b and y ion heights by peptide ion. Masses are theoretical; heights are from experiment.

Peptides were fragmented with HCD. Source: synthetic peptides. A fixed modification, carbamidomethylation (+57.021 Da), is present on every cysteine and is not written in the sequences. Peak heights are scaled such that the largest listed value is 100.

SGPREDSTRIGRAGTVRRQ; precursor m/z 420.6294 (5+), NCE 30
mz 642.284 | intensity 100 | ann b6
mz 394.230 | intensity 37 | ann y7 2+
mz 145.061 | intensity 19 | ann b2
mz 438.229 | intensity 17 | ann b12 3+
mz 527.257 | intensity 14 | ann b5
mz 371.892 | intensity 10 | ann y10 3+
mz 514.597 | intensity 7 | ann b15 3+
mz 147.076 | intensity 6 | ann y1
mz 398.215 | intensity 6 | ann b4
mz 423.925 | intensity 6 | ann y11 3+
mz 486.618 | intensity 4 | ann y13 3+
mz 599.654 | intensity 4 | ann b17 3+
mz 303.178 | intensity 3 | ann y2
mz 358.712 | intensity 3 | ann y6 2+
mz 330.201 | intensity 2 | ann y5 2+

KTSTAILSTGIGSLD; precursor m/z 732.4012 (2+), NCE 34
mz 247.129 | intensity 100 | ann y2
mz 602.351 | intensity 67 | ann b6
mz 960.536 | intensity 55 | ann b10
mz 715.435 | intensity 49 | ann b7
mz 489.267 | intensity 24 | ann b5
mz 391.182 | intensity 17 | ann y4
mz 1073.620 | intensity 16 | ann b11
mz 802.467 | intensity 14 | ann b8
mz 1217.674 | intensity 14 | ann b13
mz 230.150 | intensity 11 | ann b2
mz 334.161 | intensity 10 | ann y3
mz 561.288 | intensity 10 | ann y6
mz 903.515 | intensity 10 | ann b9
mz 504.266 | intensity 9 | ann y5
mz 1130.642 | intensity 9 | ann b12
mz 134.045 | intensity 7 | ann y1
mz 662.336 | intensity 7 | ann y7
mz 358.221 | intensity 6 | ann b7 2+
mz 480.772 | intensity 6 | ann b10 2+
mz 749.368 | intensity 6 | ann y8
mz 317.182 | intensity 4 | ann b3
mz 401.737 | intensity 4 | ann b8 2+
mz 418.230 | intensity 4 | ann b4
mz 862.452 | intensity 4 | ann y9
mz 537.314 | intensity 3 | ann b11 2+
mz 565.824 | intensity 3 | ann b12 2+
mz 609.340 | intensity 3 | ann b13 2+

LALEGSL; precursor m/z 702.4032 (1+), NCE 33
mz 185.128 | intensity 100 | ann b2
mz 298.213 | intensity 59 | ann b3
mz 427.255 | intensity 22 | ann b4
mz 518.282 | intensity 20 | ann y5
mz 276.155 | intensity 19 | ann y3
mz 219.134 | intensity 18 | ann y2
mz 132.102 | intensity 17 | ann y1
mz 405.198 | intensity 16 | ann y4
mz 571.309 | intensity 7 | ann b6

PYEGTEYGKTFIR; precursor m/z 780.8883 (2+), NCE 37
mz 1300.653 | intensity 100 | ann y11
mz 1171.611 | intensity 96 | ann y10
mz 884.499 | intensity 87 | ann y7
mz 261.123 | intensity 85 | ann b2
mz 175.119 | intensity 65 | ann y1
mz 721.436 | intensity 60 | ann y6
mz 1013.541 | intensity 48 | ann y8
mz 1463.717 | intensity 44 | ann y12
mz 1114.589 | intensity 29 | ann y9
mz 390.166 | intensity 28 | ann b3
mz 536.319 | intensity 27 | ann y4
mz 664.414 | intensity 17 | ann y5
mz 435.271 | intensity 14 | ann y3
mz 732.362 | intensity 11 | ann y12 2+
mz 442.753 | intensity 10 | ann y7 2+
mz 288.203 | intensity 9 | ann y2
mz 447.187 | intensity 7 | ann b4
mz 650.830 | intensity 6 | ann y11 2+

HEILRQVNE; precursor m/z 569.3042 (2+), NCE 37
mz 871.500 | intensity 100 | ann y7
mz 1000.542 | intensity 98 | ann y8
mz 267.109 | intensity 67 | ann b2
mz 758.416 | intensity 30 | ann y6
mz 389.222 | intensity 16 | ann b6 2+
mz 380.193 | intensity 14 | ann b3
mz 645.331 | intensity 12 | ann y5
mz 495.778 | intensity 10 | ann b8 2+
mz 438.756 | intensity 9 | ann b7 2+
mz 262.103 | intensity 8 | ann y2
mz 777.437 | intensity 8 | ann b6
mz 325.193 | intensity 7 | ann b5 2+
mz 649.378 | intensity 6 | ann b5
mz 493.277 | intensity 5 | ann b4
mz 876.505 | intensity 4 | ann b7
mz 148.060 | intensity 3 | ann y1
mz 489.230 | intensity 2 | ann y4

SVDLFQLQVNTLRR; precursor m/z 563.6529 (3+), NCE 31
mz 751.926 | intensity 100 | ann y12 2+
mz 637.870 | intensity 29 | ann y10 2+
mz 694.412 | intensity 20 | ann y11 2+
mz 564.336 | intensity 13 | ann y9 2+
mz 187.108 | intensity 12 | ann b2
mz 302.135 | intensity 12 | ann b3
mz 500.307 | intensity 4 | ann y8 2+
mz 175.119 | intensity 3 | ann y1
mz 443.764 | intensity 2 | ann y7 2+

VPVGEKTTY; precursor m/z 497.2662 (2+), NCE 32
mz 447.732 | intensity 100 | ann y8 2+
mz 197.128 | intensity 39 | ann b2
mz 698.336 | intensity 34 | ann y6
mz 797.404 | intensity 19 | ann y7
mz 182.081 | intensity 13 | ann y1
mz 894.457 | intensity 8 | ann y8
mz 283.129 | intensity 7 | ann y2
mz 512.271 | intensity 7 | ann y4
mz 296.197 | intensity 2 | ann b3
mz 641.314 | intensity 2 | ann y5
mz 384.177 | intensity 1 | ann y3
mz 399.206 | intensity 1 | ann y7 2+

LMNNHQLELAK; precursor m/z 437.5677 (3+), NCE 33
mz 147.113 | intensity 100 | ann y1
mz 599.306 | intensity 89 | ann y10 2+
mz 218.150 | intensity 84 | ann y2
mz 533.786 | intensity 67 | ann y9 2+
mz 419.743 | intensity 45 | ann y7 2+
mz 331.234 | intensity 41 | ann y3
mz 701.419 | intensity 39 | ann y6
mz 573.361 | intensity 33 | ann y5
mz 838.478 | intensity 31 | ann y7
mz 476.764 | intensity 27 | ann y8 2+
mz 460.277 | intensity 22 | ann y4
mz 980.462 | intensity 18 | ann b8
mz 738.335 | intensity 15 | ann b6
mz 245.132 | intensity 12 | ann b2
mz 952.521 | intensity 12 | ann y8
mz 490.735 | intensity 5 | ann b8 2+
mz 369.671 | intensity 4 | ann b6 2+
mz 582.795 | intensity 4 | ann b10 2+
mz 610.277 | intensity 3 | ann b5
mz 1066.564 | intensity 3 | ann y9
mz 359.175 | intensity 1 | ann b3

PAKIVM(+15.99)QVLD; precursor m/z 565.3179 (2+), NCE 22
mz 498.799 | intensity 100 | ann b9 2+
mz 442.257 | intensity 97 | ann b8 2+
mz 883.507 | intensity 34 | ann b8
mz 247.129 | intensity 31 | ann y2
mz 392.723 | intensity 9 | ann b7 2+
mz 509.345 | intensity 7 | ann b5
mz 784.439 | intensity 7 | ann b7
mz 134.045 | intensity 6 | ann y1
mz 621.291 | intensity 5 | ann y5
mz 297.192 | intensity 4 | ann b3
mz 410.276 | intensity 4 | ann b4
mz 474.256 | intensity 4 | ann y4
mz 656.380 | intensity 4 | ann b6
mz 169.097 | intensity 2 | ann b2
mz 346.197 | intensity 2 | ann y3
mz 961.539 | intensity 2 | ann y8
mz 996.591 | intensity 2 | ann b9
mz 720.360 | intensity 1 | ann y6
mz 833.444 | intensity 1 | ann y7

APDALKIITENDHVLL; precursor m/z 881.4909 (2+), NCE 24
mz 759.402 | intensity 100 | ann b14 2+
mz 815.944 | intensity 81 | ann b15 2+
mz 709.867 | intensity 60 | ann b13 2+
mz 709.424 | intensity 12 | ann b7
mz 822.508 | intensity 11 | ann b8
mz 940.473 | intensity 11 | ann y8
mz 468.245 | intensity 10 | ann b5
mz 1166.642 | intensity 10 | ann y10
mz 596.340 | intensity 9 | ann y5
mz 1053.557 | intensity 9 | ann y9
mz 1281.668 | intensity 7 | ann b12
mz 1294.737 | intensity 6 | ann y11
mz 739.932 | intensity 5 | ann y13 2+
mz 797.446 | intensity 5 | ann y14 2+
mz 355.161 | intensity 4 | ann b4
mz 923.556 | intensity 4 | ann b9
mz 284.124 | intensity 3 | ann b3
mz 481.313 | intensity 3 | ann y4
mz 839.426 | intensity 3 | ann y7
mz 845.972 | intensity 3 | ann y15 2+
mz 245.186 | intensity 2 | ann y2
mz 641.338 | intensity 2 | ann b12 2+
mz 1052.599 | intensity 2 | ann b10
mz 1418.727 | intensity 2 | ann b13
mz 1407.821 | intensity 1 | ann y12

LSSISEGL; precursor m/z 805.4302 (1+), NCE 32
mz 288.155 | intensity 100 | ann b3
mz 201.123 | intensity 89 | ann b2
mz 189.123 | intensity 47 | ann y2
mz 405.198 | intensity 47 | ann y4
mz 401.239 | intensity 19 | ann b4
mz 318.166 | intensity 17 | ann y3
mz 488.271 | intensity 17 | ann b5
mz 132.102 | intensity 14 | ann y1
mz 518.282 | intensity 14 | ann y5
mz 617.314 | intensity 8 | ann b6
mz 674.336 | intensity 8 | ann b7

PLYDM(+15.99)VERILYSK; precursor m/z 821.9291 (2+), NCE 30
mz 234.145 | intensity 100 | ann y2
mz 211.144 | intensity 79 | ann b2
mz 567.287 | intensity 71 | ann b9 2+
mz 397.208 | intensity 68 | ann y3
mz 716.861 | intensity 54 | ann y11 2+
mz 510.745 | intensity 43 | ann b8 2+
mz 773.403 | intensity 43 | ann y12 2+
mz 623.829 | intensity 39 | ann b10 2+
mz 147.113 | intensity 36 | ann y1
mz 1246.650 | intensity 36 | ann b10
mz 1409.713 | intensity 36 | ann b11
mz 1432.714 | intensity 36 | ann y11
mz 705.360 | intensity 21 | ann b11 2+
mz 1154.624 | intensity 21 | ann y9
mz 908.520 | intensity 18 | ann y7
mz 374.207 | intensity 14 | ann b3
mz 489.234 | intensity 14 | ann b4
mz 748.876 | intensity 14 | ann b12 2+
mz 779.477 | intensity 14 | ann y6
mz 1133.566 | intensity 14 | ann b9
mz 1269.651 | intensity 14 | ann y10
mz 510.292 | intensity 11 | ann y4